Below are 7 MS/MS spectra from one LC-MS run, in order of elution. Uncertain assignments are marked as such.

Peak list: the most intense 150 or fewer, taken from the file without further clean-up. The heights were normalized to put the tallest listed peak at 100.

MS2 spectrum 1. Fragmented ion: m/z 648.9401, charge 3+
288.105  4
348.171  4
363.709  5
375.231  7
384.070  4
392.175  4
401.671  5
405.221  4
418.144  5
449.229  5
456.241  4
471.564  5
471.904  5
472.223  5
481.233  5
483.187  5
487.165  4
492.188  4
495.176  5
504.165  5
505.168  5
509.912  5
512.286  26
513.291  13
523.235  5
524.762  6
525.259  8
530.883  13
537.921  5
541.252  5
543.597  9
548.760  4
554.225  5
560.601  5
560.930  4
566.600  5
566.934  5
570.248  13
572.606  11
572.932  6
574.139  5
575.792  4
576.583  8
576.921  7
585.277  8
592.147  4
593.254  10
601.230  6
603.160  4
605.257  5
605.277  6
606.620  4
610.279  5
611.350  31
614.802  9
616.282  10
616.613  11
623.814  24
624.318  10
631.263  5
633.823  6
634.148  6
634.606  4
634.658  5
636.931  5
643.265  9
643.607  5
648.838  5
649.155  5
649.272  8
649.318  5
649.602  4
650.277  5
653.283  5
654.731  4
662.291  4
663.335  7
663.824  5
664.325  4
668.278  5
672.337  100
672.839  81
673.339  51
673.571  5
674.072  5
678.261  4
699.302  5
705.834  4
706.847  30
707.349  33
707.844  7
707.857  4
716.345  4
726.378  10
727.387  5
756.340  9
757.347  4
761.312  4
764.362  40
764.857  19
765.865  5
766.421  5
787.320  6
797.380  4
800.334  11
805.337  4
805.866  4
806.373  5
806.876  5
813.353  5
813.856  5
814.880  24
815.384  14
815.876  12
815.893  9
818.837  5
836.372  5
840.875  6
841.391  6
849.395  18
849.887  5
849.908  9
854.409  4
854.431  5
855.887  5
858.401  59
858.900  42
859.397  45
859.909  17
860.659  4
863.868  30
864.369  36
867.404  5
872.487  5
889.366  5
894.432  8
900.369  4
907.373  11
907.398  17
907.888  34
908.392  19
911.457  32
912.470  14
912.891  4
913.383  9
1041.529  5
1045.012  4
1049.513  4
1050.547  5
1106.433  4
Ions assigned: y(3) at 375.231, y(4) at 512.286, y(5) at 611.350, y(6) at 726.378, y(7) at 854.431, y(8) at 911.457, y(8) 2+ at 456.241, y(9) 2+ at 524.762, y(11) 2+ at 623.814, y(12) 2+ at 672.337, y(14) 2+ at 813.353, y(15) 2+ at 863.868, y(16) 2+ at 907.398, y(16) 3+ at 605.257, y(8)-NH3 at 894.432, y(11)-H2O 2+ at 614.802, y(12)-H2O 2+ at 663.335, y(12)-NH3 2+ at 663.824, y(13)-H3PO4 2+ at 706.847, y(14)-H3PO4 2+ at 764.362, y(15)-H3PO4 2+ at 814.880, y(16)-H3PO4 2+ at 858.401, b(5)-H3PO4 at 504.165, b(6)-H3PO4 at 601.230, b(13)-H3PO4 2+ at 668.278, p-H3PO4 3+ at 616.282, p-NH3 3+ at 643.265, y(4) iso1 at 513.291, p-H3PO4 3+ iso1 at 616.613, y(11) 2+ iso1 at 624.318, y(12)-NH3 2+ iso1 at 664.325, y(12) 2+ iso1 at 672.839, y(12) 2+ iso2 at 673.339, y(13)-H3PO4 2+ iso1 at 707.349, y(13)-H3PO4 2+ iso2 at 707.844, y(13)-H3PO4 2+ iso2 at 707.857, y(6) iso1 at 727.387, y(14) 2+ iso1 at 813.856, y(15)-H3PO4 2+ iso1 at 815.384, y(16)-H3PO4 2+ iso1 at 858.900, y(16)-H3PO4 2+ iso2 at 859.397, y(15) 2+ iso1 at 864.369
Proposed sequence: MSTDS[Phospho]PPTHGQDVHVTR
Probability correct: 99%
Other candidates: none
Molecular formula: C76H122N25O31PS; Calculated monoisotopic mass: 1943.8197 Da; Precursor neutral mass: 1943.798 Da; Order taken from the database: D4-S5, P7-T8, V15-R17

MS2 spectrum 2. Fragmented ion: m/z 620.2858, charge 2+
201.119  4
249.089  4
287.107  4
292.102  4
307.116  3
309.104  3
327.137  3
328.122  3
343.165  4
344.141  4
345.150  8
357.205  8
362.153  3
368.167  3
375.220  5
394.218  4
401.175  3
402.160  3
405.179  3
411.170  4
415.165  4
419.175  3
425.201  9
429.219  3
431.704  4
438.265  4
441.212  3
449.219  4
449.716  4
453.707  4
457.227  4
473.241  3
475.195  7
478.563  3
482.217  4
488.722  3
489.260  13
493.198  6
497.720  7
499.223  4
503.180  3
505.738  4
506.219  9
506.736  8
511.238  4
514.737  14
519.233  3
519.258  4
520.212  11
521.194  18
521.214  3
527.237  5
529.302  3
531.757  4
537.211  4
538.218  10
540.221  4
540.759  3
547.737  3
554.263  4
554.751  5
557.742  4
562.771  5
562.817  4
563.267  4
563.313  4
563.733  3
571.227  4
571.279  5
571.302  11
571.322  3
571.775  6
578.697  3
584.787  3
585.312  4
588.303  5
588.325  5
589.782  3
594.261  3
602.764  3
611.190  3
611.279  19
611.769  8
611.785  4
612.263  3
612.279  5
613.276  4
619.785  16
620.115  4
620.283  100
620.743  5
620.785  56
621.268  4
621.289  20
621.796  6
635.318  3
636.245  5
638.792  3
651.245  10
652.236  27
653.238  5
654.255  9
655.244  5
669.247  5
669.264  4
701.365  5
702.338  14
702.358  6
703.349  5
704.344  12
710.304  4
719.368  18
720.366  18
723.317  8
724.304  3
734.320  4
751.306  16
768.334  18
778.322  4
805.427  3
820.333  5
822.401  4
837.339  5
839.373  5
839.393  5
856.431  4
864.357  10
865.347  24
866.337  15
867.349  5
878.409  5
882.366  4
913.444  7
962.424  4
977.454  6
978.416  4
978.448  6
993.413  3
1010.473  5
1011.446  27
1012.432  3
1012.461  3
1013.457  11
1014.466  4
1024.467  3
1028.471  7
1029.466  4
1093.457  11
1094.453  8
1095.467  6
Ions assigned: none
Proposed sequence: not identified
Precursor neutral mass: 1238.557 Da

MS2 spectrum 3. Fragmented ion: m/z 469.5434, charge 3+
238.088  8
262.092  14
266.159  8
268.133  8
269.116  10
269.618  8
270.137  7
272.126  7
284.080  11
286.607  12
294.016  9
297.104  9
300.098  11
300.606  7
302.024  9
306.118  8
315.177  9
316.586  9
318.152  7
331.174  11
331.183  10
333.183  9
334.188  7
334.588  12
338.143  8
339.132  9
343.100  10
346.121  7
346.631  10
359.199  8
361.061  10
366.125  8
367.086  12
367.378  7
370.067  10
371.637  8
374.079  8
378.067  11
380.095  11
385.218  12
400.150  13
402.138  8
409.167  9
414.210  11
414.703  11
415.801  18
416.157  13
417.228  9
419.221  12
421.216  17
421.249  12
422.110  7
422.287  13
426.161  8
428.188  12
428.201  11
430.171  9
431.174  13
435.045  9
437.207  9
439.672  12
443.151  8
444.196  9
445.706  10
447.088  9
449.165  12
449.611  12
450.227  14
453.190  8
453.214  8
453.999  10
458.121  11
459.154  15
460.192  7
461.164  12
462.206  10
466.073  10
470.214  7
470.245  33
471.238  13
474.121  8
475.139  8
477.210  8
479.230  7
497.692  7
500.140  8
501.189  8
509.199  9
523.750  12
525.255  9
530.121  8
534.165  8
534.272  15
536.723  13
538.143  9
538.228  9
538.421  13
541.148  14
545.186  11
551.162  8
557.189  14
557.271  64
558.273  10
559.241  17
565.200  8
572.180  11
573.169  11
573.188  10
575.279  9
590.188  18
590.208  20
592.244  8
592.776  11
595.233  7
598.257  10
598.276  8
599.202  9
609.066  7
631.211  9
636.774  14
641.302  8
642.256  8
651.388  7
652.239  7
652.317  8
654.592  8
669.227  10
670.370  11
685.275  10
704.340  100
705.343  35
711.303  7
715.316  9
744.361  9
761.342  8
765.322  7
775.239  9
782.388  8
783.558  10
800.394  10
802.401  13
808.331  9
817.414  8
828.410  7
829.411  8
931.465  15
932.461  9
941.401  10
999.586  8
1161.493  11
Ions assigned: y(3) at 333.183, y(5) at 557.271, y(6) at 704.340, y(7) at 817.414, y(8) at 931.465, y(10) 2+ at 575.279, b(5) at 590.208, y(3)-H2O at 315.177, y(4)-NH3 at 453.214, y(5)-H2O 2+ at 270.137, y(7)-NH3 at 800.394, b(5)-H2O at 572.180, b(5)-NH3 at 573.169, b(6)-H2O at 685.275, PSMN internal at 430.171, y(5) iso1 at 558.273, y(6) iso1 at 705.343, y(8) iso1 at 932.461
Proposed sequence: C[Carbamidomethyl]PSMNLFSHGTR
Probability correct: 99%
Other candidates: none
Molecular formula: C58H91N19O18S2; Calculated monoisotopic mass: 1405.6231 Da; Precursor neutral mass: 1405.608 Da; Order taken from the database: C1-P2, S3-M4, S8-H9, G10-R12

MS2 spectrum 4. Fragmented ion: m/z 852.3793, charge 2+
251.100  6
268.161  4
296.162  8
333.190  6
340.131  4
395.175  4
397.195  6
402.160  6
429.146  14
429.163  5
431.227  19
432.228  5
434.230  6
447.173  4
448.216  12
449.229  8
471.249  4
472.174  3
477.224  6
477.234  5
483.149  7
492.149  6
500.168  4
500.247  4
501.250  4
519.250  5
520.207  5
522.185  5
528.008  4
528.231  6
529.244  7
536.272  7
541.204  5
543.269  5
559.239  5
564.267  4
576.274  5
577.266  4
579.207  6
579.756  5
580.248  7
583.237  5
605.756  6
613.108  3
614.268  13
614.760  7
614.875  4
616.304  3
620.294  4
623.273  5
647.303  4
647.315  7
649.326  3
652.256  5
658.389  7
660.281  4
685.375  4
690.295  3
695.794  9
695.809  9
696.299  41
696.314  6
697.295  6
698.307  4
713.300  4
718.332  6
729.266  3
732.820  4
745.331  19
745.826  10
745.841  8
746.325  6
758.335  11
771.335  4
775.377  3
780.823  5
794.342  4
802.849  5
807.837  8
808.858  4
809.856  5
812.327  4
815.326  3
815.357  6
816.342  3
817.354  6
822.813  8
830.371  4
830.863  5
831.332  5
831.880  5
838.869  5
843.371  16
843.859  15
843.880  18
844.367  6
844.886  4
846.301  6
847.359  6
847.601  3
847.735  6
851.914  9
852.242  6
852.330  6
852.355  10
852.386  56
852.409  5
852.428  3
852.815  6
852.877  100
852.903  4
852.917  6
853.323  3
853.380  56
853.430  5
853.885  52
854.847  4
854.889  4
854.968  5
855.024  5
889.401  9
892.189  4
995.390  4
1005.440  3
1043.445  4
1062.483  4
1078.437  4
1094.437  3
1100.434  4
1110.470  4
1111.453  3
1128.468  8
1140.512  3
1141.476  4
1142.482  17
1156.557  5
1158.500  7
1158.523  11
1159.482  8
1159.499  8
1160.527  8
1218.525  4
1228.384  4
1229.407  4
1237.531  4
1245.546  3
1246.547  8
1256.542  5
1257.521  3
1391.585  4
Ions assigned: y(2) at 333.190, y(3) at 448.216, y(4) at 576.274, y(5) at 647.315, y(6) at 775.377, y(7) at 889.401, y(10) at 1158.523, y(10) 2+ at 579.756, y(11) 2+ at 614.268, y(12) 2+ at 695.809, y(13) 2+ at 745.331, y(14) 2+ at 802.849, b(4) at 477.234, b(8) at 815.357, b(11) at 1128.468, b(12) at 1256.542, y(4)-NH3 at 559.239, y(6)-NH3 at 758.335, y(9)-H2O at 1043.445, y(10)-H2O at 1140.512, y(10)-NH3 at 1141.476, y(11)-NH3 2+ at 605.756, y(14)-NH3 2+ at 794.342, b(3)-H2O at 296.162, b(11)-H2O at 1110.470, b(11)-NH3 at 1111.453, p-H2O 2+ at 843.371, p-NH3 2+ at 843.859, p 2+ at 852.386, y(12) 2+ iso1 at 696.314, p-NH3 2+ iso1 at 844.367
Proposed sequence: VDVYS[Dehydrated]PGDNQAQDWK
Probability correct: 50%
Other candidates: VD[Dehydrated]VYSPGDNQAQDWK (35%)
Precursor neutral mass: 1702.744 Da

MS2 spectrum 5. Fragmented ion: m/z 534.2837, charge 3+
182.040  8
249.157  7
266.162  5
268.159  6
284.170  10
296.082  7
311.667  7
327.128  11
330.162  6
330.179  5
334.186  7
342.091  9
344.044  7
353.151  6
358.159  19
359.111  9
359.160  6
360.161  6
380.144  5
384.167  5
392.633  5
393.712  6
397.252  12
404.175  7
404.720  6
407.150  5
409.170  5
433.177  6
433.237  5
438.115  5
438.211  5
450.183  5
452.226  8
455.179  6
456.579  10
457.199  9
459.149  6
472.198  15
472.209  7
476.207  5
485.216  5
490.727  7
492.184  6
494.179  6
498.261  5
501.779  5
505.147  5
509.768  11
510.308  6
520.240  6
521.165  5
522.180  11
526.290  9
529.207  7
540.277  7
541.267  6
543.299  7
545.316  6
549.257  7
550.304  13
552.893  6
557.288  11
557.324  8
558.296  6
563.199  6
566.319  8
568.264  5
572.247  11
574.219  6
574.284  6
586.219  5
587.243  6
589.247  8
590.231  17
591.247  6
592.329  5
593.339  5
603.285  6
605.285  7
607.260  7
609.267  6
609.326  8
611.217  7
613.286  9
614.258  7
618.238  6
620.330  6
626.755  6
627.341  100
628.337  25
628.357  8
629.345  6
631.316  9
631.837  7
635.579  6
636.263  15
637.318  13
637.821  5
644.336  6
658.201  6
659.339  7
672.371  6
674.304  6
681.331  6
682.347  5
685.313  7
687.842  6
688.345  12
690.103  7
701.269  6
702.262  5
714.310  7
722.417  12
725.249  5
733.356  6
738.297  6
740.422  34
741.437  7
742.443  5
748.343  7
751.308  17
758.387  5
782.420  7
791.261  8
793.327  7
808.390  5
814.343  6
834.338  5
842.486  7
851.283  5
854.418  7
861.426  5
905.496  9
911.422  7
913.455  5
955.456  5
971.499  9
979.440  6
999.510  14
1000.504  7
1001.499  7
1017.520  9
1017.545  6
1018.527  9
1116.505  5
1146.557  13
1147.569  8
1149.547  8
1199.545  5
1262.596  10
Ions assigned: y(2) at 284.170, y(3) at 397.252, y(4) at 526.290, y(5) at 627.341, y(6) at 740.422, y(8) at 1017.520, y(9) at 1146.557, y(11) 2+ at 687.842, b(7) at 861.426, y(5)-H2O at 609.326, y(6)-H2O at 722.417, y(8)-H2O at 999.510, b(5)-H2O at 566.319, b(6)-NH3 at 681.331, LN[Deamidated]E internal at 358.159, ENY internal at 407.150, LN[Deamidated]EN internal at 472.198, N[Deamidated]ENY internal at 522.180, LN[Deamidated]E internal iso1 at 359.160, y(8) iso1 at 1018.527, y(9) iso1 at 1147.569
Proposed sequence: LILN[Deamidated]ENYLTELHK
Probability correct: 50%
Other candidates: LILNEN[Deamidated]YLTELHK (45%)
Precursor neutral mass: 1599.829 Da

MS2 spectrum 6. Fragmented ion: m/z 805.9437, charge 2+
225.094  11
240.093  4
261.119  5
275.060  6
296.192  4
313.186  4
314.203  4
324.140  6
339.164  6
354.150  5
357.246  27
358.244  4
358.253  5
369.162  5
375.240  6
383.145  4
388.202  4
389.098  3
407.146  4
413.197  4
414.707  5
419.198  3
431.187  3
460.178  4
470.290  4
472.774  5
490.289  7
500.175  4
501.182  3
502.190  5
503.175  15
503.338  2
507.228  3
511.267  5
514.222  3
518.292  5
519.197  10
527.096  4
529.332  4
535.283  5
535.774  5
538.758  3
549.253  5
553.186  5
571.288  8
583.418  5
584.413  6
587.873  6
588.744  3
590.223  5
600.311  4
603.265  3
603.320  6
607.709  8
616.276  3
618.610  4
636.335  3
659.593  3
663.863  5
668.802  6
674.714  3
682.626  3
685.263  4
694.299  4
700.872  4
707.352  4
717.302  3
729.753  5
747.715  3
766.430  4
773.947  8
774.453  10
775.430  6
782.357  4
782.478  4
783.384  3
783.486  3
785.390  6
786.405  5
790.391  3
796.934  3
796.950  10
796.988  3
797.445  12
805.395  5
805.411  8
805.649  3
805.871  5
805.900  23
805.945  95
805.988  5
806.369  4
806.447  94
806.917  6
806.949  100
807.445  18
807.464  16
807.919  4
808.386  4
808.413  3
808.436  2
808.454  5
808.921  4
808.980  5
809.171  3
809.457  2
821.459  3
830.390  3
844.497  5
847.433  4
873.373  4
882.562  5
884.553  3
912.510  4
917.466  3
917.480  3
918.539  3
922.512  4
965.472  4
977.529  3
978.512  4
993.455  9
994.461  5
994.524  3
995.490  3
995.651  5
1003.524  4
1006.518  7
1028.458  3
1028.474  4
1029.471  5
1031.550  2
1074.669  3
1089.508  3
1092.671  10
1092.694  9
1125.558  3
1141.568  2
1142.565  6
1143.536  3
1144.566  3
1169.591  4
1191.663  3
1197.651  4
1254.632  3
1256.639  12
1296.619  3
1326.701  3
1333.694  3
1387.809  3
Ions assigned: y(3) at 357.246, y(5) at 583.418, y(8) at 882.562, y(9) at 995.651, y(10) at 1092.694, b(2) at 225.094, b(4) at 519.197, b(7) 2+ at 414.707, b(9) at 1028.474, b(10) at 1141.568, b(10) 2+ at 571.288, b(11) at 1254.632, y(10)-H2O at 1074.669, b(3)-H2O at 354.150, b(12)-H2O at 1333.694, p-CH4SO 2+ at 773.947, p-H2O 2+ at 796.950, p-NH3 2+ at 797.445, p 2+ at 805.945, p-CH4SO 2+ iso1 at 774.453, p 2+ iso1 at 806.447, p 2+ iso2 at 806.949, p 2+ iso3 at 807.445, b(9) iso1 at 1029.471
Proposed sequence: HSFM[Oxidation]PIVAELIPLK
Probability correct: 99%
Other candidates: none
Molecular formula: C76H123N17O19S; Calculated monoisotopic mass: 1609.8902 Da; Precursor neutral mass: 1609.873 Da; Order taken from the database: H1-S2, F3-M4, A8-E9, P12-K14

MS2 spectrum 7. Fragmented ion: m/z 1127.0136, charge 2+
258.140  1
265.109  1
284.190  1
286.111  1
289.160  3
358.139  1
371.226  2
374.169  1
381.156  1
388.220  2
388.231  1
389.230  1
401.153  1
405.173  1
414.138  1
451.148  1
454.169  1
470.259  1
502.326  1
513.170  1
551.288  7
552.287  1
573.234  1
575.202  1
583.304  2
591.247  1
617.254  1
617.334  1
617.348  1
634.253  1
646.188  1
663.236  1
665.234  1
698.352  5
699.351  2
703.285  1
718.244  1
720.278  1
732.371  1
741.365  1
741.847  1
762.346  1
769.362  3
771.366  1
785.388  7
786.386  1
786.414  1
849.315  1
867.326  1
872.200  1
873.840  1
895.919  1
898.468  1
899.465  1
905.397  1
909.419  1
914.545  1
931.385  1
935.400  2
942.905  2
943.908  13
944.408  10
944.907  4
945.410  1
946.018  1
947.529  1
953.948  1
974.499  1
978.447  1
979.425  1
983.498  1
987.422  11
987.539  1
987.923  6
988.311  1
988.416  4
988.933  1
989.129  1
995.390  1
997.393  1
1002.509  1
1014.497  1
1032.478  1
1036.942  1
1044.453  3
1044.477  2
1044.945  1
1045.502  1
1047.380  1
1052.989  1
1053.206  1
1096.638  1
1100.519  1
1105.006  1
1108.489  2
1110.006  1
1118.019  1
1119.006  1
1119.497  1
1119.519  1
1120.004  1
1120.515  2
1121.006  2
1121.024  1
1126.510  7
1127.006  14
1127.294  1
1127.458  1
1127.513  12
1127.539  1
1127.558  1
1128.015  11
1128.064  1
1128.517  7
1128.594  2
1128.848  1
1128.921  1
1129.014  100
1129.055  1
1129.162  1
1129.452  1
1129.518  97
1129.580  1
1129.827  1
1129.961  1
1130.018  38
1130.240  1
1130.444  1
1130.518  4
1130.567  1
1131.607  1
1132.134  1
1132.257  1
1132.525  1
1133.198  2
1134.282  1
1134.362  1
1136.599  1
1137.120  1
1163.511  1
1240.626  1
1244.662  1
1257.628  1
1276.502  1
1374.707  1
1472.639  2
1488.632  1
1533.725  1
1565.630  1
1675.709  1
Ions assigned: y(4) at 502.326, y(5) at 617.348, y(8) at 974.499, y(10) at 1257.628, b(4) at 591.247, b(6) at 867.326, b(7) at 995.390, y(2)-H2O at 258.140, y(3)-H2O at 371.226, y(10)-NH3 at 1240.626, y(14)-H2O 2+ at 895.919, y(16)-H2O 2+ at 1052.989, b(5)-NH3 at 703.285, b(6)-H2O at 849.315, p-NH3 2+ at 1118.019
Proposed sequence: EWQFEM[Oxidation]QPWQTQDLLEK as its M+1 isotope
Probability correct: 60%
Other candidates: none
Precursor neutral mass: 2252.013 Da (M+1 peak)

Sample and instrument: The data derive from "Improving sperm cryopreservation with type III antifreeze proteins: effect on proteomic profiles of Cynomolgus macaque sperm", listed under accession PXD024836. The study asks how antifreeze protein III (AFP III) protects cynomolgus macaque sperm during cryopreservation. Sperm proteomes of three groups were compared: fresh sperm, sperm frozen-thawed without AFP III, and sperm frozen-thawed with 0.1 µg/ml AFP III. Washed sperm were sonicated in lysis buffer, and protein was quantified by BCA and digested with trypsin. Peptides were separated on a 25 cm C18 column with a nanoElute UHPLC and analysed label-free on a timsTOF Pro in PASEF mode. Recorded for this sample: organism: Macaca fascicularis; material: sperm. Protease used: trypsin. For these measurements the instrument was timsTOF Pro.